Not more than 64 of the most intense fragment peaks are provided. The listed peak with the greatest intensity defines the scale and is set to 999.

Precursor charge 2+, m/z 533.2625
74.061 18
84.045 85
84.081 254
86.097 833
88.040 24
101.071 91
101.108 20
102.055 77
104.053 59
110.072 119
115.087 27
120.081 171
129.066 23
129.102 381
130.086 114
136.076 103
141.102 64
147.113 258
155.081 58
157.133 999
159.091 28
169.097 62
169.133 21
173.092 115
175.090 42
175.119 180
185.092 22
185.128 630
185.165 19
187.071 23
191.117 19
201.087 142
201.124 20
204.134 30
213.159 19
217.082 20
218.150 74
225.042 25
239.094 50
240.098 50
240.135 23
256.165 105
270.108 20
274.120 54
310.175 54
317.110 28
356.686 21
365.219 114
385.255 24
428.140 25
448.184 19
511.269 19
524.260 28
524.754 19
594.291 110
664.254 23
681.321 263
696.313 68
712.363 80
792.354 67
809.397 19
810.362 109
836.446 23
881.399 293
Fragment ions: y1 at 147.113; y2 at 218.150; y3 at 365.219; y6 at 594.291; y7 at 681.321; y8 at 810.362; y9 at 881.399; b2 at 185.128; b3 at 256.165; y1-H2O at 129.102; y1-NH3 at 130.086; y2-NH3 at 201.124; y8-H2O at 792.354; a2 at 157.133; prec-H2O(2+) at 524.260; prec-NH3(2+) at 524.754; int. AE-CO at 173.092; int. AE at 201.087; int. ES at 217.082; int. SGGD at 317.110; immonium E-H2O at 84.045; immonium K-NH3 at 84.081; immonium L/I at 86.097; immonium D at 88.040; immonium K at 101.108; immonium E at 102.055; immonium F at 120.081
Match: ALAESGGDFAK
How sure: 99%
Close rivals: n/a
Modified residues: none | Molecular formula: C46H72N12O17 | Calculated mass: 1064.5138 Da | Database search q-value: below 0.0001 | Protein: Elongation factor Ts (tsf, Q1D1I0) | Protein positions: 26-36 | Species: Myxococcus xanthus | Measured neutral mass: 1064.510 Da

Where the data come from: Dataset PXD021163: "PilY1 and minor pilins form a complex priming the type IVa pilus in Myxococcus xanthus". Material from Myxococcus xanthus DK 1622 was analysed. Cells lysed in 2% SLS at 95 °C, reduced (TCEP), alkylated (iodoacetamide), acetone precipitated, trypsin digested, C18 desalted; nanoLC C18 120 min gradient on Q Exactive Plus, data-dependent MS/MS, label-free quantification (iBAQ). The sample: strain: DK1622 derivative. Cleavage enzyme: trypsin.